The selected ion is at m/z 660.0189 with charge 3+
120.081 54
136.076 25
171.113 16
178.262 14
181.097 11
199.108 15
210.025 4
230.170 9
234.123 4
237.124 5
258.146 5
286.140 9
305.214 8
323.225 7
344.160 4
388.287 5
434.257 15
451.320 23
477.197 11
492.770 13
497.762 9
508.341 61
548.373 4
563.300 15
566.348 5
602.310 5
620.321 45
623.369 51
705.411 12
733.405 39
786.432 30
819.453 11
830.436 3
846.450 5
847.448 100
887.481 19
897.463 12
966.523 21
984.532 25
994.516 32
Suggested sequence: [+304.2071]-EEGLNFPTYDGK[+304.2071] (very high)
Monoisotopic mass: 1977.0341 Da | Protein match: Calsequestrin-2 (Casq2, O09161) | Protein positions: 20-31 | Peptide ends: one end was not made by the enzyme | Order not shown by the fragments: none
Annotation:
imm(F): 120.08
imm(Y): 136.08
internal GL: 171.11
internal PT-18: 181.10
internal PT: 199.11
cleaved tag: 305.21
b1: 434.26
y1: 451.32
internal PTYD: 477.20
y6(2+): 492.77
y2: 508.34
b2: 563.30
b3-18: 602.31
b3: 620.32
y3: 623.37
a4: 705.41
b4: 733.41
y4: 786.43
a5: 819.45
b5: 847.45
y5: 887.48
y6-18: 966.52
y6: 984.53
b6: 994.52

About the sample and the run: The sample material stems from Mus musculus. Sample conditions: material: heart. Peptides were generated by digestion with trypsin. Instrument: Orbitrap Fusion Lumos (fragmentation by HCD).